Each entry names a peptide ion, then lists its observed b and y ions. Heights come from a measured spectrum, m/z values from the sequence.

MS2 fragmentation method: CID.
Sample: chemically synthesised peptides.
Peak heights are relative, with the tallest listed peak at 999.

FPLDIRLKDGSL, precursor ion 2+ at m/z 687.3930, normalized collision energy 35
613.859,999 "y11++"
621.846,609 "b11++"
901.547,450 "y8"
549.819,390 "b9++"
473.239,260 "b4"
1016.573,220 "y9"
983.604,200 "b8"
565.332,180 "y10++"
1129.658,180 "y10"
451.277,150 "y8++"
492.305,110 "b8++"
788.462,110 "y7"
578.330,100 "b10++"
245.128,80 "b2"
632.361,80 "y6"
742.425,80 "b6"
519.277,70 "y5"
855.509,70 "b7"
508.790,60 "y9++"
586.324,60 "b5"
1098.631,60 "b9"
358.213,40 "b3"
219.134,20 "y2"
394.735,20 "y7++"
428.258,20 "b7++"
1226.710,20 "y11"
391.182,10 "y4"

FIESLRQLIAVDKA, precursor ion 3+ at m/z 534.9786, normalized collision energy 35
671.888,999 "y12++"
503.282,350 "y5"
494.285,180 "b8++"
550.827,140 "b9++"
616.366,130 "y6"
607.367,110 "y11++"
261.160,90 "b2"
477.234,90 "b4"
507.309,90 "y9++"
757.440,90 "b13++"
586.345,80 "b10++"
432.245,70 "y4"
437.743,50 "b7++"
728.430,50 "y13++"
987.562,50 "b8"
729.451,40 "y7"
390.202,30 "b3"
373.713,20 "b6++"
563.851,20 "y10++"
635.880,20 "b11++"
693.393,20 "b12++"
746.420,20 "b6"
874.478,20 "b7"
308.687,10 "y6++"
333.177,10 "y3"
429.258,10 "y8++"
857.509,10 "y8"

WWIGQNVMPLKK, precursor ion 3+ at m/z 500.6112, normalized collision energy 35
564.334,999 "y10++"
677.360,719 "b11++"
485.345,360 "y4"
373.166,260 "b2"
616.385,250 "y5"
657.374,230 "y11++"
486.250,170 "b3"
415.252,100 "y7++"
785.373,60 "b6"
388.292,40 "y3"
479.281,40 "y8++"
884.441,40 "b7"
308.696,30 "y5++"
715.453,30 "y6"
243.176,20 "y4++"
275.208,20 "y2"
358.230,20 "y6++"
671.330,20 "b5"
829.496,20 "y7"
147.113,10 "y1"
543.271,10 "b4"

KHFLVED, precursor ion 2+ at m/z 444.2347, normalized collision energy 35
625.382,999 "b5"
377.716,829 "b6++"
526.314,360 "b4"
754.425,340 "b6"
413.230,290 "b3"
263.087,260 "y2"
362.156,200 "y3"
622.308,200 "y5"
266.161,190 "b2"
475.240,160 "y4"
134.045,110 "y1"
313.195,90 "b5++"
263.660,30 "b4++"
759.367,30 "y6"
380.187,20 "y6++"

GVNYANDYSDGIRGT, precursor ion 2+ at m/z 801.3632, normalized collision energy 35
705.353,999 "y7"
1097.486,889 "y10"
618.321,779 "y6"
1168.523,649 "y11"
713.323,549 "b13++"
868.416,480 "y8"
983.443,410 "y9"
723.318,390 "y13++"
984.406,360 "b9"
333.188,260 "y3"
897.374,260 "b8"
619.283,250 "b6"
503.294,240 "y5"
1269.538,210 "b12"
1331.586,200 "y12"
734.310,190 "b7"
741.834,180 "b14++"
505.241,170 "b5"
1099.433,130 "b10"
434.203,120 "b4"
271.140,100 "b3"
446.272,90 "y4"
666.297,80 "y12++"
584.765,70 "y11++"
1156.454,40 "b11"
1445.629,30 "y13"
772.852,20 "y14++"
1425.639,20 "b13"

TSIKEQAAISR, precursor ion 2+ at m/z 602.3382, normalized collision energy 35
774.410,999 "y7"
451.756,519 "y8++"
508.298,500 "y9++"
645.368,360 "y6"
902.505,300 "y8"
517.309,220 "y5"
446.272,150 "y4"
559.309,150 "b5"
262.151,100 "y2"
551.814,100 "y10++"
375.235,90 "y3"
942.525,80 "b9"
687.367,60 "b6"
758.404,50 "b7"
829.441,50 "b8"
1015.589,50 "y9"
430.266,40 "b4"
1029.557,30 "b10"
175.119,20 "y1"
302.171,20 "b3"
515.282,20 "b10++"
189.087,10 "b2"
471.766,10 "b9++"

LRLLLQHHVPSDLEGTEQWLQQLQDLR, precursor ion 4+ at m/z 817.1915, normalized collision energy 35
955.179,999 "b24+++"
1031.216,919 "b26+++"
912.492,490 "b23+++"
789.425,450 "b20+++"
993.521,440 "b25+++"
874.562,430 "b7"
1034.053,350 "b18++"
900.490,250 "y7"
531.289,200 "y4"
644.373,180 "y5"
1127.092,180 "b19++"
772.431,160 "y6"
689.704,150 "b18+++"
1183.634,140 "b20++"
1013.574,130 "y8"
288.203,120 "y2"
403.230,120 "y3"
832.112,100 "b21+++"
970.023,100 "b17++"
1128.069,100 "y19++"
555.848,90 "b9++"
1247.664,80 "b21++"
705.404,60 "b12++"
647.891,50 "b11++"
600.330,40 "y9++"
807.915,40 "y13++"
826.468,40 "b14++"
1199.653,40 "y9"
664.359,30 "y10++"
854.978,30 "b15++"
905.502,30 "b16++"
961.830,30 "y24+++"
450.749,20 "y7++"
506.314,20 "b8++"
507.291,20 "y8++"
551.314,20 "b14+++"
779.405,20 "y12++"
798.068,20 "y20+++"
924.135,20 "y23+++"
1110.689,20 "b9"
1329.157,20 "y22++"
609.445,10 "b5"
999.524,10 "y25+++"
1051.558,10 "y26+++"
1078.535,10 "y18++"